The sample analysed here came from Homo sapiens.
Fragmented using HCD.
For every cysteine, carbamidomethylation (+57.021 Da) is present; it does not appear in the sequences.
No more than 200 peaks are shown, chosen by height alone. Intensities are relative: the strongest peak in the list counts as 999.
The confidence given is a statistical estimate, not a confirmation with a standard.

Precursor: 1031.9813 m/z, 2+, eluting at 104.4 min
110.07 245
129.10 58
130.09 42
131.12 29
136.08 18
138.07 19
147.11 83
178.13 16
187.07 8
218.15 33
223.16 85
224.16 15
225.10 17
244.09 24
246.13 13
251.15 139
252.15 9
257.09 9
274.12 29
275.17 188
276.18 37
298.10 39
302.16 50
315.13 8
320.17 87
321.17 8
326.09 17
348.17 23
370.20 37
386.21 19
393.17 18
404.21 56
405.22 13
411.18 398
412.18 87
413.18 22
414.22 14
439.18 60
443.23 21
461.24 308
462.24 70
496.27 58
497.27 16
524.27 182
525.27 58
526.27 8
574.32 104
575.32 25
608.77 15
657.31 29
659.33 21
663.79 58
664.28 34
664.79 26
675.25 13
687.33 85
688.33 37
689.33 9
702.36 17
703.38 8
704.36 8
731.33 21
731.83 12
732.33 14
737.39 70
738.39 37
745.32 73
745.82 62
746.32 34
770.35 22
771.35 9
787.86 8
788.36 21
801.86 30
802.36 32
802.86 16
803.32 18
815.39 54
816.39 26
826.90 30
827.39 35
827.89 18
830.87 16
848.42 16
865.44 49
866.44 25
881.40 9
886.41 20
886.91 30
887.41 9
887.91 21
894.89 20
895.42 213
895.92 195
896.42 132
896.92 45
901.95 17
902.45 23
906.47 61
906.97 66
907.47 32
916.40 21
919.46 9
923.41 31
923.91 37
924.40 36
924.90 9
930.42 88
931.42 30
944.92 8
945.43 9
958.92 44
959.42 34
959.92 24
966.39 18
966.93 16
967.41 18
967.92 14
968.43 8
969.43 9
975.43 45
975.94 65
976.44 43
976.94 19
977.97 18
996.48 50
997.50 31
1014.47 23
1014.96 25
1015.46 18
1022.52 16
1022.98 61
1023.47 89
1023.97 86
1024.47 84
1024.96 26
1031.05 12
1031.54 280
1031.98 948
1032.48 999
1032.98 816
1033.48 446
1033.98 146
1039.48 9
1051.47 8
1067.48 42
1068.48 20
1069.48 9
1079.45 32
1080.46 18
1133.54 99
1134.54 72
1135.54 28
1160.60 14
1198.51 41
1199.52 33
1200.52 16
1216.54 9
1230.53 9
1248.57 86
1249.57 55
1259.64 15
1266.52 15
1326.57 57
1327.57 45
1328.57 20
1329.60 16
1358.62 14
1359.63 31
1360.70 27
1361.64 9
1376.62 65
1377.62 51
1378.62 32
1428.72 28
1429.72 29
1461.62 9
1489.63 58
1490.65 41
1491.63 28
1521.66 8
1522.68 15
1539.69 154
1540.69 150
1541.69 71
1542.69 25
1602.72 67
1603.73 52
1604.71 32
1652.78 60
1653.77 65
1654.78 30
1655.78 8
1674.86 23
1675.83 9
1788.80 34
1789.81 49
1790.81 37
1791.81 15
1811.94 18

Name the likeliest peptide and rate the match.
LCHLYQDHMQYIGEGAK [0.99]

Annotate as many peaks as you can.
- y1, 147.11
- y2, 218.15
- y3, 275.17
- y4, 404.21
- y5, 461.24
- y6, 574.32
- y7, 737.39
- y8, 865.44
- y9, 996.48
- y10, 1133.54
- y11, 1248.57
- y12, 1376.62
- y13, 1539.69
- y13++, 770.35
- y14, 1652.78
- y14++, 826.90
- y15++, 895.42
- y16++, 975.43
- b2, 274.12
- b3, 411.18
- b4, 524.27
- b5, 687.33
- b6, 815.39
- b7, 930.42
- b8, 1067.48
- b9, 1198.51
- b10, 1326.57
- b10++, 663.79
- b11, 1489.63
- b11++, 745.32
- b12, 1602.72
- b12++, 801.86
- b14, 1788.80
- b14++, 894.89
- b15++, 923.41
- b16++, 958.92
- y1-H2O, 129.10
- y1-NH3, 130.09
- y4-H2O, 386.21
- y5-H2O, 443.23
- y8-NH3, 848.42
- y12-H2O, 1358.62
- y13-H2O, 1521.66
- y13-NH3, 1522.68
- y15-H2O++, 886.41
- y15-NH3++, 886.91
- y16-NH3++, 966.93
- b3-H2O, 393.17
- a2, 246.13
- a4, 496.27
- a5, 659.33
- a8, 1039.48
- parent-H2O++, 1022.98
- parent-NH3++, 1023.47
- parent++, 1031.98
- internal GE, 187.07
- internal HL-CO, 223.16
- internal QD, 244.09
- internal HL, 251.15
- internal CH, 298.10
- internal GEGA, 315.13
- internal HLY, 414.22
- internal QYIG, 462.24
- imm H, 110.07
- imm Y, 136.08
- internal HL-CO M+1, 224.16
- internal HL M+1, 252.15
- y3 M+1, 276.18
- y4 M+1, 405.22
- b3 M+1, 412.18
- a4 M+1, 497.27
- b4 M+1, 525.27
- b4 M+2, 526.27
- y6 M+1, 575.32
- b5 M+1, 688.33
- y7 M+1, 738.39
- b11++ M+1, 745.82
- b11++ M+2, 746.32
- b12++ M+1, 802.36
- b12++ M+2, 802.86
- b6 M+1, 816.39
- y8 M+1, 866.44
- y15-NH3++ M+1, 887.41
- y15++ M+1, 895.92
- y15++ M+2, 896.42
- y15++ M+3, 896.92
- b15++ M+1, 923.91
- b7 M+1, 931.42
- b16++ M+1, 959.42
- b16++ M+2, 959.92
- y16++ M+1, 975.94
- y16++ M+2, 976.44
- y16++ M+3, 976.94
- parent-NH3++ M+1, 1023.97
- parent-NH3++ M+2, 1024.47
- parent++ M+1, 1032.48
- parent++ M+2, 1032.98
- parent++ M+3, 1033.48
- b8 M+1, 1068.48
- b8 M+2, 1069.48
- y10 M+1, 1134.54
- y10 M+2, 1135.54
- b9 M+1, 1199.52
- b9 M+2, 1200.52
- y11 M+1, 1249.57
- b10 M+1, 1327.57
- b10 M+2, 1328.57
- y12 M+1, 1377.62
- y12 M+2, 1378.62
- y13 M+1, 1540.69
- y13 M+2, 1541.69
- y13 M+3, 1542.69
- b12 M+1, 1603.73
- b14 M+1, 1789.81
- b14 M+2, 1790.81
- b14 M+3, 1791.81

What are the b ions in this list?
b2, b3, b4, b5, b6, b7, b8, b9, b10, b11, b12, b14, b15 and b16.

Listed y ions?
y1, y2, y3, y4, y5, y6, y7, y8, y9, y10, y11, y12, y13, y14, y15 and y16.

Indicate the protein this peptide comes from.
Protein Wnt-5a (WNT5A, P41221), residues 82 to 98.

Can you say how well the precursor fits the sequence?
The computed m/z is 1031.9773; the error is therefore +3.9 ppm.